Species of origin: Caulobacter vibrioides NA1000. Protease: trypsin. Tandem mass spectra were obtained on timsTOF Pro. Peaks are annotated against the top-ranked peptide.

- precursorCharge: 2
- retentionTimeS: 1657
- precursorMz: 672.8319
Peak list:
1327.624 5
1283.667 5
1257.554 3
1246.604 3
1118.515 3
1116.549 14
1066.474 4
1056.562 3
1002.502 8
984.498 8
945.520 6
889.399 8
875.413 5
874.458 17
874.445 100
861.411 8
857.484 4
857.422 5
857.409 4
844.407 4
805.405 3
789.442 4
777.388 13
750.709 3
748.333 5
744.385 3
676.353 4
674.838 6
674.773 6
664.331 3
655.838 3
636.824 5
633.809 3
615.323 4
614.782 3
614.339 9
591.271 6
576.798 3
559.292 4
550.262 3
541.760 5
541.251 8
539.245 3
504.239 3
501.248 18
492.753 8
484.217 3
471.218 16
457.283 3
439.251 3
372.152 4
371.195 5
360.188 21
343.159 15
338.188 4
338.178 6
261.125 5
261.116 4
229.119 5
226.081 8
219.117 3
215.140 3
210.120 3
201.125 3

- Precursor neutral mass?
  Mass (neutral) 1343.649 Da, computed as (m/z − 1.00728) × 2.

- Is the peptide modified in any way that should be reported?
  No.

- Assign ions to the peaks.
  338.178 y2, 501.248 y3, 614.339 y4, 777.388 y5, 874.445 y6, 1002.502 y7, 1116.549 y8, 229.119 b2, 343.159 b3, 471.218 b4, 844.407 b7, 484.217 y3-17, 857.422 y6-17, 614.782 y9-17^2+, 550.262 b5-18, 201.125 a2, 664.331 precursor-17^2+, 261.125 internal PY, 372.152 internal ENQ

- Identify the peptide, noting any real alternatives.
  1. VENQPYIYYR: 99%

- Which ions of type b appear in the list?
  b2, b3, b4 and b7.

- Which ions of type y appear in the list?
  y2, y3, y4, y5, y6, y7 and y8.

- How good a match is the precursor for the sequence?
  The theoretical m/z is 672.8328, which gives an error of -1.3 ppm.

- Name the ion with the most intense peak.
  That's y6 at m/z 874.445, in other words the last 6 residues (PYIYYR), charge 1+.